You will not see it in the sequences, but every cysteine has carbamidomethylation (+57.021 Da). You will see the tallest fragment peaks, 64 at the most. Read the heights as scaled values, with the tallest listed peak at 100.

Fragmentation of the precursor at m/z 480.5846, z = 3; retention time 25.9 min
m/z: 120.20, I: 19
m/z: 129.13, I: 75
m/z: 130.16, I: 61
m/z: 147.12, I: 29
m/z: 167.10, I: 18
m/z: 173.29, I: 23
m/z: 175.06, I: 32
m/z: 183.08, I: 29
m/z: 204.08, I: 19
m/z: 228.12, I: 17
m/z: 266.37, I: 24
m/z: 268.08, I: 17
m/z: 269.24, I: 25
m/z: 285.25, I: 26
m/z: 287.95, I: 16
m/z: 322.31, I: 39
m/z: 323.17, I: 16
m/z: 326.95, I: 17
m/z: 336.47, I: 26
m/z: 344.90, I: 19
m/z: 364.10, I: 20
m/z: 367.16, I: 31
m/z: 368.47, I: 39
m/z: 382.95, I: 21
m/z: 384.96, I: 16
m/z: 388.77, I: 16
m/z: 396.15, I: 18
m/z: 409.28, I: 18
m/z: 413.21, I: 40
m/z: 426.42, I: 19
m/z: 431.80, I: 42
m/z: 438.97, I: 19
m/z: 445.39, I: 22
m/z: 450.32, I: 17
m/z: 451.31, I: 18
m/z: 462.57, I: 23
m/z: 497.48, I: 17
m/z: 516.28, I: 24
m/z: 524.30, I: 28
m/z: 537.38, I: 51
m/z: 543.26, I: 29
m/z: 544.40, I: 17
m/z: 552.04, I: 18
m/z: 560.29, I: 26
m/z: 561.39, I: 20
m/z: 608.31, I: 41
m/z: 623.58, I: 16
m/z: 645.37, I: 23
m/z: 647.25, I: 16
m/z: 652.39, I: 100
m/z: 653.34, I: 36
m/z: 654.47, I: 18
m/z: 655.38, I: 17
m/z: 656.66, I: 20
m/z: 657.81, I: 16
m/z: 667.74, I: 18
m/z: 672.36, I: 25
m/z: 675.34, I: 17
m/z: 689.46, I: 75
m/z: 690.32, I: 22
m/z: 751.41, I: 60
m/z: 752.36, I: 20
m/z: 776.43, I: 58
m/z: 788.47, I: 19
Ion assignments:
147.12: y1
450.32: y3
537.38: y4
652.39: y5
326.95: y5^2
751.41: y6
656.66: y10^2
413.21: b3
560.29: b4
689.46: b5
788.47: b6
129.13: y1-18
543.26: b4-17
285.25: b2 or y2-18
120.20: immonium F
653.34: y5 iso1
690.32: b5 iso1
752.36: y6 iso1
Proposed sequence: QRQFEVDSFRK
Reliability: confident
Modified residues: none
Calculated monoisotopic mass: 1438.7317 Da
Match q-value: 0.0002
Observed mass: 1438.732 Da
Order not shown by the fragments: R2-Q3, F9-R10

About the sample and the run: The sample was sourced from Arabidopsis thaliana. Sample details: treatment: mock; material: seedlings; time: 2 h treatment; extract: anti-GFP immunoprecipitate, MAKR5 gel band 60-100 kDa. The proteins were cleaved with trypsin. Instrument = Orbitrap Fusion. Expect fragment mass errors of up to 0.5 m/z.